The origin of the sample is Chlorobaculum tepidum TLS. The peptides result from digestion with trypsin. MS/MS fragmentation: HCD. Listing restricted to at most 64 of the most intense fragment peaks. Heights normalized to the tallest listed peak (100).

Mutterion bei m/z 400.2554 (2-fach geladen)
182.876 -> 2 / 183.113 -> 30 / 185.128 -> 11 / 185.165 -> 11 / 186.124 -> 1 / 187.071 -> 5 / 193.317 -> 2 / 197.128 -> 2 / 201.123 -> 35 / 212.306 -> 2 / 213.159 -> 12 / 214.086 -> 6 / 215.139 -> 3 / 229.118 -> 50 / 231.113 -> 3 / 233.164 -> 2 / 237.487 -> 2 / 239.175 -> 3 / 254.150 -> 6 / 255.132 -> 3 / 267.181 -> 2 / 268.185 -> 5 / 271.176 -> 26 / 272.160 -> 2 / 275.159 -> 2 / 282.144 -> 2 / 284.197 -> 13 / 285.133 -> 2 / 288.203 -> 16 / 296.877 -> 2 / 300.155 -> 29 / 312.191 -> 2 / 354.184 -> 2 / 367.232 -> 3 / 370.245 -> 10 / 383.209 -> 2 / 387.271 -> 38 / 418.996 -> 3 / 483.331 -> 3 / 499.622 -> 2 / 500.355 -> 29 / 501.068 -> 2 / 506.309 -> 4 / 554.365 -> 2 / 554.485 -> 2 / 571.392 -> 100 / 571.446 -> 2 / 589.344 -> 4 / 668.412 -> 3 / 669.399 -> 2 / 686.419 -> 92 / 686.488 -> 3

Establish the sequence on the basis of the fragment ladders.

The precursor appears at m/z 400.2554 with charge 2+; its neutral mass is 798.496 Da.

y ions in order from the C-terminus, measured from water plus a proton (19.018):
y2 288.203: +269.185 = a gap consistent with L/I + R
y3 387.271: +99.068 = V
y4 500.355: +113.084 = L/I
y5 571.392: +71.037 = A
y6 686.419: +115.027 = D
Last y -> MH+ (whole peptide): 113.08 = L/I

Here is the b series, read from the N-terminus and starting from a proton (1.007):
b2 229.118: +228.111 = a gap consistent with D + L/I, or E + V, or M + P
b3 300.155: +71.037 = A

Reading, N- to C-terminus: LDALV<269.185> (unresolved stretches are given as masses). Read L as L or I.

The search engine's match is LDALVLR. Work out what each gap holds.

LR weighs 269.185, for the gap of 269.185.
Peptide mass: 798.496 Da (calculated).

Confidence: 0.99
Assignments: y5 (571.392), y6 (686.419), b2 (229.118), y3 (387.271), a2 (201.123), y4 (500.355), b3 (300.155), y2-NH3 (271.176), y2 (288.203), internal ALV (284.197), internal LV (213.159), internal AL (185.128), internal LV-CO (185.165), y3-NH3 (370.245), internal DA (187.071), y6-H2O (668.412), y4-NH3 (483.331), y6-NH3 (669.399), y5-NH3 (554.365), b3-H2O (282.144), a3 (272.160)